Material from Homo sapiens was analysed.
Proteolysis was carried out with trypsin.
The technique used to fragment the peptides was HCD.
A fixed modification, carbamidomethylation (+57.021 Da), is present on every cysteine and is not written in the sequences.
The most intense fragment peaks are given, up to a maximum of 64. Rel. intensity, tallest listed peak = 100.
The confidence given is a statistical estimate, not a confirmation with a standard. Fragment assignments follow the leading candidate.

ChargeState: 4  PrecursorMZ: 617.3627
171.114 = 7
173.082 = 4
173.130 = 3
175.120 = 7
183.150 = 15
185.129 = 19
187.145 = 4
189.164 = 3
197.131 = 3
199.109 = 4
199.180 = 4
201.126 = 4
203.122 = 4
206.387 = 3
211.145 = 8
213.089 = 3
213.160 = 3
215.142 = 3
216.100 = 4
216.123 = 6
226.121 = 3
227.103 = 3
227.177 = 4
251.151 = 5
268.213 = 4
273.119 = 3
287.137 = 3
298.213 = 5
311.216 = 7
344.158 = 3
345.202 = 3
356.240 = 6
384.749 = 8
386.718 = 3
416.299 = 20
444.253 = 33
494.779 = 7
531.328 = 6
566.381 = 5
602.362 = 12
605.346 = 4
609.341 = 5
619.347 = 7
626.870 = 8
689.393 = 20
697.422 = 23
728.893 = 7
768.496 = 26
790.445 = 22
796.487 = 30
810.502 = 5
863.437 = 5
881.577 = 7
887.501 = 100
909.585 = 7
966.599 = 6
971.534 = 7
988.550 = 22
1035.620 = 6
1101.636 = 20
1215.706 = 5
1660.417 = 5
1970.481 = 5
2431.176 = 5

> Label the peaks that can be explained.
int LG = 171.114, y1 = 175.120, int PL-CO = 183.150, int AL = 185.129, int LT-CO = 187.145, int LT-H2O = 197.131, int TP = 199.109, int LL-CO = 199.180, int PL = 211.145, int VL = 213.160, int LT = 215.142, int SQ = 216.100, int LL = 227.177, int GSQ = 273.119, int SQA = 287.137, int ALL = 298.213, int GSQA = 344.158, y6 2+ = 345.202, b3 = 356.240, y7-H2O 2+ = 386.718, y3 = 416.299, y8 2+ = 444.253, y9 2+ = 494.779, y4 = 531.328, b5 = 566.381, y5 = 602.362, b12 2+ = 626.870, y6 = 689.393, b6 = 697.422, a7 = 768.496, y7 = 790.445, b7 = 796.487, a8 = 881.577, y8 = 887.501, b8 = 909.585, b9 = 966.599, y9-NH3 = 971.534, y9 = 988.550, b10-H2O = 1035.620, y10 = 1101.636

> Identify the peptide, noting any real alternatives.
AKRPLMVLGSQALLTPTSADKLR 0.99

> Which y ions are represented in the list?
y1, y3, y4, y5, y6, y7, y8, y9 and y10.

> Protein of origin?
2-hydroxyacyl-CoA lyase 2 (ILVBL, A1L0T0), residues 283 to 305.

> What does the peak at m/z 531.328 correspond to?
The ion at m/z 531.328 is y4, corresponding to the last 4 residues (DKLR), charge 1+.

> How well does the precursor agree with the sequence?
Calculation gives m/z 617.3611, hence an error of +2.6 ppm.